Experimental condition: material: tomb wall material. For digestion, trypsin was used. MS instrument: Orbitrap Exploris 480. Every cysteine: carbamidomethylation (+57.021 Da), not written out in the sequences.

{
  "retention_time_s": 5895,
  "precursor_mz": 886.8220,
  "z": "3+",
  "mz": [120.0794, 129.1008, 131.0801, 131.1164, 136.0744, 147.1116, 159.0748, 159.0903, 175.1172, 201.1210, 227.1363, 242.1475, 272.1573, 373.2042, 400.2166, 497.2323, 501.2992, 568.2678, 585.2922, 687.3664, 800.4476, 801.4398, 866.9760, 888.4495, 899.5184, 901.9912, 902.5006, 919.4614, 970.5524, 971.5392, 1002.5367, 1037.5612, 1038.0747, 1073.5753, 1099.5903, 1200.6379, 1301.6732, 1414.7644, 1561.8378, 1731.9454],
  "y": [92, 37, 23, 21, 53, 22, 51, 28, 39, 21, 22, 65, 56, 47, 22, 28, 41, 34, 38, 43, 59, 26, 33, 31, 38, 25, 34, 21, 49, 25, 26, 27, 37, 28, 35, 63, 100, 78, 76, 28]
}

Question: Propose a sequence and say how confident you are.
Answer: SALQNAASIAGLFLTTEAIVADKPEK (0.90)

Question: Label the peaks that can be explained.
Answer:
- y1, 147.1116
- y3, 373.2042
- y4, 501.2992
- y6, 687.3664
- y8, 899.5184
- y9, 970.5524
- y10, 1099.5903
- y11, 1200.6379
- y12, 1301.6732
- y13, 1414.7644
- y14, 1561.8378
- y16, 1731.9454
- y17++, 901.9912
- y20++, 1037.5612
- b2, 159.0748
- b3, 272.1573
- b4, 400.2166
- b6, 585.2922
- y1-H2O, 129.1008
- y4-H2O++, 242.1475
- b5-NH3, 497.2323
- b6-NH3, 568.2678
- a2, 131.0801
- internal SI, 201.1210
- immonium F, 120.0794
- y17++ iso1, 902.5006

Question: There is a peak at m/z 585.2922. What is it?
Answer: m/z 585.2922 is b6: the first 6 residues (SALQNA), charge 1+.

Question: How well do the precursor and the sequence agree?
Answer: The error is +6.2 ppm, given a calculated m/z of 886.8165.

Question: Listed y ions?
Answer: y1, y3, y4, y6, y8, y9, y10, y11, y12, y13, y14, y16, y17 and y20.